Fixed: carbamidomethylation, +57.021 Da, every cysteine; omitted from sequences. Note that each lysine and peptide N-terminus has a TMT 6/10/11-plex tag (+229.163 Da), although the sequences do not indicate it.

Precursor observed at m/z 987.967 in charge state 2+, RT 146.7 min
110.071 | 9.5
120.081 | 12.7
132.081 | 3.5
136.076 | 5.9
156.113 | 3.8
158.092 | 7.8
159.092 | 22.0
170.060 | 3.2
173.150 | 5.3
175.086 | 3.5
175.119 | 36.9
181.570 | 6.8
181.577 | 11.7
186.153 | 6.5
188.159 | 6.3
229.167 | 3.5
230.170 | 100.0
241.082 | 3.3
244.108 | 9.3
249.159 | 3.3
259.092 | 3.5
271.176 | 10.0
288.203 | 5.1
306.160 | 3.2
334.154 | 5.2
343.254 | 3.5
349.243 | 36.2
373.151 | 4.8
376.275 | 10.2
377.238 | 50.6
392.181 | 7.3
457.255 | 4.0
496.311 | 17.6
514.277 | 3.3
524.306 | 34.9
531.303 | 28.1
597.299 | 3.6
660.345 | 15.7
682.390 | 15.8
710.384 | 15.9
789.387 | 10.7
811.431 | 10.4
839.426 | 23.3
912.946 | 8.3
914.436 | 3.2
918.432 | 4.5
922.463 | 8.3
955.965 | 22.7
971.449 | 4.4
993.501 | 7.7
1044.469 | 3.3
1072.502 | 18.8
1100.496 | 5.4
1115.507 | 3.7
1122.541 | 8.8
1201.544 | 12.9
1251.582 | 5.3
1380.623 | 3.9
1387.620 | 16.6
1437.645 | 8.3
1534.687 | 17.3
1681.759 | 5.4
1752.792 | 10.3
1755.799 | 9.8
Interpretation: FFWEM(+15.99)AEEEGWIR (99%)
Chemical formula: C90[13C]4H128N19[15N]O25S
Theoretical neutral mass: 1973.9185 Da
Share of listed intensity explained: 81%
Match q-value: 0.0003
Organism: Mus musculus
Order taken from the database: M5-A6, G10-W11
Fragment assignments: [(175.119, "y1"), (288.203, "y2"), (531.303, "y4"), (660.345, "y5"), (789.387, "y6"), (918.432, "y7"), (377.238, "b1"), (524.306, "b2"), (710.384, "b3"), (839.426, "b4"), (158.092, "y1-NH3"), (271.176, "y2-NH3"), (457.255, "y3-NH3"), (514.277, "y4-NH3"), (971.449, "y8-H2O"), (1072.502, "y9-CH4SO"), (1201.544, "y10-CH4SO"), (1387.620, "y11-CH4SO"), (1534.687, "y12-CH4SO"), (922.463, "b5-CH4SO"), (993.501, "b6-CH4SO"), (1122.541, "b7-CH4SO"), (1251.582, "b8-CH4SO"), (1380.623, "b9-CH4SO"), (1437.645, "b10-CH4SO"), (349.243, "a1"), (496.311, "a2"), (682.390, "a3"), (811.431, "a4"), (955.965, "p-CH4SO(2+)"), (241.082, "internal-EE-H2O"), (244.108, "internal-GW"), (259.092, "internal-EE"), (306.160, "internal-FW-CO"), (334.154, "internal-FW"), (373.151, "internal-EGW"), (120.081, "Imm-F"), (159.092, "Imm-W"), (230.170, "intact tag")]

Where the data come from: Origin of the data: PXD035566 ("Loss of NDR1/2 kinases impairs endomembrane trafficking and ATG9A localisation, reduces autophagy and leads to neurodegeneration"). Sampled organism(s): Mus musculus. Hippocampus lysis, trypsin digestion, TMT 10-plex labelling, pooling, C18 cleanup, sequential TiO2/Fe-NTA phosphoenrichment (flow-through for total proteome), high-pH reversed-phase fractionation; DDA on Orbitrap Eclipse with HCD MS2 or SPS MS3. Recorded for this sample: strain: C57BL/6J background; material: hippocampus; time: postnatal day 20; extract: total proteome (phospho-enrichment flow-through), high-pH reversed-phase fraction; tmt mix: 5 control and 5 Ndr1/2 double knockout hippocampi; fraction: high-pH fraction 4. Proteins were cut into peptides with trypsin. Run on Orbitrap Eclipse, fragmented with HCD.